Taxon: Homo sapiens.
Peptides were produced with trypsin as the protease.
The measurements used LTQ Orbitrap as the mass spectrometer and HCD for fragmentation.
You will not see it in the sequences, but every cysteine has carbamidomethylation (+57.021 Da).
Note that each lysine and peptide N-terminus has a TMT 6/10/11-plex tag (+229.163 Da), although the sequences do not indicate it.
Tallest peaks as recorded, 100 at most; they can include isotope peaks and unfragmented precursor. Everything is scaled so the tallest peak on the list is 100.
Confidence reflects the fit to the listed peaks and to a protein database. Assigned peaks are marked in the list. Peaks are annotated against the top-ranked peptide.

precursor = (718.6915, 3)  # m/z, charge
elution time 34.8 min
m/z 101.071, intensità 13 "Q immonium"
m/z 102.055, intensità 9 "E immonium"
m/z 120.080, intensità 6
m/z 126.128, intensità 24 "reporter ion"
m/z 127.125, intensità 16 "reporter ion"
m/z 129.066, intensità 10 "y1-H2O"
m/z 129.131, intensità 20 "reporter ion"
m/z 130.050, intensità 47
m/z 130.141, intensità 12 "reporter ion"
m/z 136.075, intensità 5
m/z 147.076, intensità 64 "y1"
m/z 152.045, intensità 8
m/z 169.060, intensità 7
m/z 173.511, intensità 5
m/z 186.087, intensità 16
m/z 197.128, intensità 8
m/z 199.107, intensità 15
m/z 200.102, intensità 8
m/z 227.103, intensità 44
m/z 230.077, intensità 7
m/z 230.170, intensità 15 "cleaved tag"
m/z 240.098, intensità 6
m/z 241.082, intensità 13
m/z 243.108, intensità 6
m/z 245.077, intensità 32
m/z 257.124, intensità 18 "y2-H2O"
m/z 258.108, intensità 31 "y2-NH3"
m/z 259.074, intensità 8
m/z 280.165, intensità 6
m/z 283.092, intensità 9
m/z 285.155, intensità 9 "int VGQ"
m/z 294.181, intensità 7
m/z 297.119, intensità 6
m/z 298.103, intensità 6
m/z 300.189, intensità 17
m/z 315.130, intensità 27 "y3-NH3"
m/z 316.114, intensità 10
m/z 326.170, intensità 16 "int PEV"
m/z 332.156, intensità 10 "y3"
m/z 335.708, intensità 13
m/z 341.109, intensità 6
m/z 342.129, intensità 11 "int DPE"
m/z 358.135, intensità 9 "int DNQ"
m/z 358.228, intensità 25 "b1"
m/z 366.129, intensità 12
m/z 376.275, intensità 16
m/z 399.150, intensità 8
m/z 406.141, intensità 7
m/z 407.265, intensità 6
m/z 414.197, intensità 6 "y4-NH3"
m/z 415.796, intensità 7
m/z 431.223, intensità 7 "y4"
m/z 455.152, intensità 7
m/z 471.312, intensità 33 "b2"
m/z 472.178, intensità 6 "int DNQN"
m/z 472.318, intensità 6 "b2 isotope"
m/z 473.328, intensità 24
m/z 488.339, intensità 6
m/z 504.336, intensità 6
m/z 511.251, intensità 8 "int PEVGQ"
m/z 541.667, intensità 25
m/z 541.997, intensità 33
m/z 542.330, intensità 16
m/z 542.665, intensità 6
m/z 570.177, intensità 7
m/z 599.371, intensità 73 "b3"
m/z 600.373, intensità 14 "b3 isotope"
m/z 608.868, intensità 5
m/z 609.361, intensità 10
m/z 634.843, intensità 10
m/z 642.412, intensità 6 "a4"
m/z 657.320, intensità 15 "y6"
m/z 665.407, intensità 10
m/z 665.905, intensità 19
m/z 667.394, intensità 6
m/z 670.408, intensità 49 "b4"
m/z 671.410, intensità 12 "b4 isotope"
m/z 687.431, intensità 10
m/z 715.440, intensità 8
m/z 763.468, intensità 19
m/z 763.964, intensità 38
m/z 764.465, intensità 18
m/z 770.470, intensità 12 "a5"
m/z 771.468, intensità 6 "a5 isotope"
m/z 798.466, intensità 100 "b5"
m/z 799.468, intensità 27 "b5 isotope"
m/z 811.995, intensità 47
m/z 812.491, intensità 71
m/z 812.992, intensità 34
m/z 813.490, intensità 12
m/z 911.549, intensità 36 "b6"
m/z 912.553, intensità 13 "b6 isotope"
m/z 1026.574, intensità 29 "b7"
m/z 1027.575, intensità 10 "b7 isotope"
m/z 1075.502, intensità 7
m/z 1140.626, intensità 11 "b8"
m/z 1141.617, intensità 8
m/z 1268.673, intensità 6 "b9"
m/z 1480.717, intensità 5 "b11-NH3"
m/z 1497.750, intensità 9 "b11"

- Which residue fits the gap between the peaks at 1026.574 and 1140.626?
  Observed 114.052, residue mass 114.043, matched to asparagine (N).

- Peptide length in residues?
  Its length is 17 residues.

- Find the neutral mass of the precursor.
  Evaluating 3 × (m/z − 1.00728) gives 2153.053 Da.

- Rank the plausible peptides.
  QLQAQIDNQNDPEVGQQ
Chance of being right: 99%

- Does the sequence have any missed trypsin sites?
  It has none.

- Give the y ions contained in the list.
  y1, y3, y4 and y6.

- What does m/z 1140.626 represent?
  The signal at m/z 1140.626 is annotated b8: the first 8 residues (QLQAQIDN), charge 1+.